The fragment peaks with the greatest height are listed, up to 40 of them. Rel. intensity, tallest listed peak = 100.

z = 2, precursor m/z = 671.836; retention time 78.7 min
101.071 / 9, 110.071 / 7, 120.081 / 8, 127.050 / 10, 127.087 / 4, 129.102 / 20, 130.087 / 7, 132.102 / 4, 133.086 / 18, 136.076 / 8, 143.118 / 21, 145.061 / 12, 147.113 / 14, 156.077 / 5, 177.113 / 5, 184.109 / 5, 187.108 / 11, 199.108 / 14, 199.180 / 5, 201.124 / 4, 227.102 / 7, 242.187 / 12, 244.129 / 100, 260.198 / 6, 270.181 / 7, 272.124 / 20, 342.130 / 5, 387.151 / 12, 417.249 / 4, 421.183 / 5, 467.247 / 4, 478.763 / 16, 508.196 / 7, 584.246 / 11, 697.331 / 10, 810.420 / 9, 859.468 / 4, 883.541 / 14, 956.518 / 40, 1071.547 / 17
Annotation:
147.113 → y1
260.198 → y2
859.468 → y7
956.518 → y8
478.763 → y8^2+
1071.547 → y9
272.124 → b2
387.151 → b3
129.102 → y1-18
130.087 → y1-17
242.187 → y2-18
145.061 → a1
244.129 → a2
421.183 → PGEH internal
584.246 → PGEHY internal
697.331 → PGEHYI internal
110.071 → imm. H
136.076 → imm. Y
Best hit: [Carbamidomethyl]-DVDPGEHYILK, 70% or other, 30%

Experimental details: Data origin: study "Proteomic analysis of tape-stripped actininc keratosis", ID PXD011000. The sample under study is from Homo sapiens. The proteins underwent trypsin digestion. The spectra come from Q Exactive, and fragmentation was by HCD.